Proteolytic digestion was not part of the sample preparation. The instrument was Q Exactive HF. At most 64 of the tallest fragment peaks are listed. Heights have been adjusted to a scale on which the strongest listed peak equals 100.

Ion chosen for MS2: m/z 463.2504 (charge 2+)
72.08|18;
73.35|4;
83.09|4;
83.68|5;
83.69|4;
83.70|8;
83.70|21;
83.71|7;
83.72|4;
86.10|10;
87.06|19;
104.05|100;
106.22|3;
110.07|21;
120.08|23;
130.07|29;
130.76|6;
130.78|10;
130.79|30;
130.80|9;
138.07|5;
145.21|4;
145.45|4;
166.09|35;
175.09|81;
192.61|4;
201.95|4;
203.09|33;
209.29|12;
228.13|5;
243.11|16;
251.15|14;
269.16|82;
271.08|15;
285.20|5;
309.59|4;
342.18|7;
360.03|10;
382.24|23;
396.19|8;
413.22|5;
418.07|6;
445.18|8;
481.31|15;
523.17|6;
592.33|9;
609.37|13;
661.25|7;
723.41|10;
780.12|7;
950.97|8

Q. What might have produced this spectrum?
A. MANGAVIHL 99%

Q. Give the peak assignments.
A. {"V immonium": 72.08, "L/I immonium": 86.10, "N immonium": 87.06, "M immonium": 104.05, "H immonium": 110.07, "a(2)": 175.09, "b(2)": 203.09, "int. GAV": 228.13, "int. ANG": 243.11, "y(2)-H2O": 251.15, "y(2)": 269.16, "int. NGAV": 342.18, "y(3)": 382.24, "b(5)": 445.18, "y(4)": 481.31, "y(6)": 609.37, "y(7)": 723.41}

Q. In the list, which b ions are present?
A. b2 and b5.

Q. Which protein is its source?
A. Splicing factor 3A subunit 1 (SF3A1, Q15459), residues 775 to 783.